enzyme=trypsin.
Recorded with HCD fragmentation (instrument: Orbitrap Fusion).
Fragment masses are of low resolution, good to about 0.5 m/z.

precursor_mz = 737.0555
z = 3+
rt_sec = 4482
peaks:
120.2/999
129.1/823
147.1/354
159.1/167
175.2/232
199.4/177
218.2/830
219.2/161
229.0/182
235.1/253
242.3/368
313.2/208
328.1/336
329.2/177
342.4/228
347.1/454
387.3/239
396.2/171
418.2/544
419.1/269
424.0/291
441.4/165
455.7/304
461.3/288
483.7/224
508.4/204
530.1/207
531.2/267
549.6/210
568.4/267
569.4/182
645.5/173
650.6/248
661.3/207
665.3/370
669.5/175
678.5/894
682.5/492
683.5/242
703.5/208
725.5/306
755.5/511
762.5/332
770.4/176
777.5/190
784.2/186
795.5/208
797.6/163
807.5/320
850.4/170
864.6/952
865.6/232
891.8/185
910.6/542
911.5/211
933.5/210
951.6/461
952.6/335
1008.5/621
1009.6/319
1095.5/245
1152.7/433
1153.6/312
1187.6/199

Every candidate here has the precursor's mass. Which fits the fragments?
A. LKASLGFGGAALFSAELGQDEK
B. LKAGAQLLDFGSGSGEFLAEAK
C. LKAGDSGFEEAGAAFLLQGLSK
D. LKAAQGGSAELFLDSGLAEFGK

LKAGAQLLDFGSGSGEFLAEAK, candidate B.

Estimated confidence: 99%
Peak annotations: immonium F (120.2) | y8 (864.6) | y6 (678.5) | y2 (218.2) | y1-H2O (129.1) | y10 (1008.5) | y4 (418.2) | b9 (910.6) | b7 (682.5) | y9 (951.6) | y3 (347.1) | y12 (1152.7) | b2 (242.3) | y1 (147.1) | y9 M+1 (952.6) | y7 (807.5) | y10 M+1 (1009.6) | y12 M+1 (1153.6) | b9²⁺ (455.7) | y5 (531.2) | y13²⁺ (650.6) | y11 (1095.5) | b7 M+1 (683.5) | y8 M+1 (865.6) | b9 M+1 (911.5) | y9-H2O (933.5) | b3 (313.2) | b8 (795.5) | b5 (441.4)